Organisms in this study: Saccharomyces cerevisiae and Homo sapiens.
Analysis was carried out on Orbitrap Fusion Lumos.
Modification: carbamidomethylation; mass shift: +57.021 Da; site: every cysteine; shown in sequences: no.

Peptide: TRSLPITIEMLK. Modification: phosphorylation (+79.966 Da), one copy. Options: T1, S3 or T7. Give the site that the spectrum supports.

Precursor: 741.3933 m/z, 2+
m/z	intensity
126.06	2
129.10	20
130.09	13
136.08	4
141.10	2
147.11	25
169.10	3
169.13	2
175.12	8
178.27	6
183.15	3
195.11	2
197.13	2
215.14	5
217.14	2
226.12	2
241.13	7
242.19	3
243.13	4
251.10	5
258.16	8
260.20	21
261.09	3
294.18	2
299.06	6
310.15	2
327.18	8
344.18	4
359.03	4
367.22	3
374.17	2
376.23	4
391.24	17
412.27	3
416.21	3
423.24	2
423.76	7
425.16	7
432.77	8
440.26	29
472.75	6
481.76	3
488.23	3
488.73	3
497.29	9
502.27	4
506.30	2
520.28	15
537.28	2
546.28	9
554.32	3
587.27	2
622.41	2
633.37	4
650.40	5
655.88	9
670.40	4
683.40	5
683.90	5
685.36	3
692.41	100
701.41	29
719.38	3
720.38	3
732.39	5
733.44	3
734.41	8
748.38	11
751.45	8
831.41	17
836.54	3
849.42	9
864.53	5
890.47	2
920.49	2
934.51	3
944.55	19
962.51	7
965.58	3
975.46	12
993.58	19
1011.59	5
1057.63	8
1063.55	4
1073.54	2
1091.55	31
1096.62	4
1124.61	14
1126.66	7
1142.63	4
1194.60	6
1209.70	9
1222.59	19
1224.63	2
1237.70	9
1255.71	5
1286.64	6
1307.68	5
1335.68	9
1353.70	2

The modified residue is S3: TRS[Phospho]LPITIEMLK. Localization to S3 is in line with b(2) at 258.16 and y(10) at 1224.63; localization to T1 is not. Supporting ion data: b(6) at 748.38, y(8) at 944.55 and y(9) at 1057.63. Fit: S3, not T7.

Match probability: 0.99
Fragment assignments:
129.10 → y(1)-H2O
130.09 → y(1)-NH3
147.11 → y(1)
197.13 → internal-IT-H2O
215.14 → internal-IT
241.13 → b(2)-NH3
242.19 → y(2)-H2O
243.13 → internal-IE
258.16 → b(2)
260.20 → y(2)
261.09 → internal-EM
327.18 → b(3)-H3PO4
344.18 → internal-TIE
374.17 → internal-IEM
376.23 → b(7)-H3PO4++
391.24 → y(3)
416.21 → b(7)-H2O++
425.16 → b(3)
432.77 → b(8)-H3PO4++
440.26 → b(4)-H3PO4
472.75 → b(8)-H2O++
481.76 → b(8)++
497.29 → b(9)-H3PO4++
502.27 → y(4)-H2O
520.28 → y(4)
537.28 → b(9)-H2O++
546.28 → b(9)++
554.32 → internal-PITIE
633.37 → y(5)
650.40 → b(6)-H3PO4
685.36 → internal-PITIEM
692.41 → precursor-H3PO4++
720.38 → a(6)
732.39 → precursor-H2O++
734.41 → y(6)
748.38 → b(6)
751.45 → b(7)-H3PO4
831.41 → b(7)-H2O
849.42 → b(7)
864.53 → b(8)-H3PO4
934.51 → a(8)
944.55 → y(8)
962.51 → b(8)
993.58 → b(9)-H3PO4
1057.63 → y(9)
1063.55 → a(9)
1073.54 → b(9)-H2O
1091.55 → b(9)
1124.61 → b(10)-H3PO4
1126.66 → y(10)-H3PO4
1194.60 → a(10)
1222.59 → b(10)
1224.63 → y(10)
1237.70 → b(11)-H3PO4
1307.68 → a(11)
1335.68 → b(11)